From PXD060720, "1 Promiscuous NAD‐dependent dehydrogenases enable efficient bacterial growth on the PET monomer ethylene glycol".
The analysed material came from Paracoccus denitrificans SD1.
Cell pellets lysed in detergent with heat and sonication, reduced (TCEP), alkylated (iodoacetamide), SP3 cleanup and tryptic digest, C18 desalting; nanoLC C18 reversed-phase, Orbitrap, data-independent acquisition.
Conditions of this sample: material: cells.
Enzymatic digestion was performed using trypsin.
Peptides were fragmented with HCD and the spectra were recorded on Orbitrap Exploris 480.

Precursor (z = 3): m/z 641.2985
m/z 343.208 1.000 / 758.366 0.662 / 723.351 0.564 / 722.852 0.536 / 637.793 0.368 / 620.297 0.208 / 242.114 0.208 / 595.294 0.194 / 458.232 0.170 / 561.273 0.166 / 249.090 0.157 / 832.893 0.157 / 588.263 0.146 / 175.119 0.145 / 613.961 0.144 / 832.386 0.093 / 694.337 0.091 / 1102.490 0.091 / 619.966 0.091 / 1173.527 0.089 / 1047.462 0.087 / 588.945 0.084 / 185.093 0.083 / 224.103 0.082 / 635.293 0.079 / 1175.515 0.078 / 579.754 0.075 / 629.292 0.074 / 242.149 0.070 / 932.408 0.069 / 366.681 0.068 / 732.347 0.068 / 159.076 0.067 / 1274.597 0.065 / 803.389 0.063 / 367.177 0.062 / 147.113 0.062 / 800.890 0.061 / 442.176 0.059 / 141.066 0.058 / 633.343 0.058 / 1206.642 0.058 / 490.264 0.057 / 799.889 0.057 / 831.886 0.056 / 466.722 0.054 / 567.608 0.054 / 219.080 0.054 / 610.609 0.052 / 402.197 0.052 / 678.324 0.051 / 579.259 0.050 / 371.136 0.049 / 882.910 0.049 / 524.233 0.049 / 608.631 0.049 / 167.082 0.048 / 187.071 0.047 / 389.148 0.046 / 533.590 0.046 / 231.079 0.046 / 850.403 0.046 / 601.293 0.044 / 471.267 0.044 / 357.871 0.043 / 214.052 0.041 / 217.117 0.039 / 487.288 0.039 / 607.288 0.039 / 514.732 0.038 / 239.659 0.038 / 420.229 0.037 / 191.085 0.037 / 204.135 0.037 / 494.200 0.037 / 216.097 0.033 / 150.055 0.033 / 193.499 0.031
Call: GTTM(+15.99)AGIVQDEAHHDPAR
Estimated confidence: 99%
Also possible: none
PTMs: oxidation on M4
Chemical formula: C78H124N26O29S
Monoisotopic mass: 1920.8748 Da
Bond coverage: 15 of 17
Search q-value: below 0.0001
Source protein: Glucose-methanol-choline oxidoreductase (Pden_4710, A1BB77)
Protein positions: 325-342
Protein's organism: Paracoccus denitrificans
Residues the ladder does not order: G1-T2, P16-A17
Fragment ions:
141.066 → b2-H2O
159.076 → b2
175.119 → y1
191.085 → int(M(+15.99)A-CO)
219.080 → int(M(+15.99)A)
231.079 → int(TM(+15.99)-H2O)
242.114 → b3-H2O
242.149 → int(AGI)
249.090 → int(TM(+15.99))
343.208 → y3
366.681 → y6²⁺
389.148 → b4-H2O
402.197 → y7²⁺
458.232 → y4
466.722 → y8²⁺
524.233 → y9²⁺
579.259 → y10-H2O²⁺
579.754 → y10-NH3²⁺
588.263 → y10²⁺
595.294 → y5
619.966 → p-CH4SO³⁺
629.292 → y11-NH3²⁺
635.293 → p-H2O³⁺
637.793 → y11²⁺
694.337 → y12²⁺
722.852 → y13²⁺
723.351 → y13²⁺ isotope
732.347 → y6
758.366 → y14²⁺
799.889 → y15-CH4SO²⁺
803.389 → y7
831.886 → y15²⁺
832.386 → y15²⁺ isotope
832.893 → y15²⁺ 2nd isotope
1047.462 → y9
1175.515 → y10
1274.597 → y11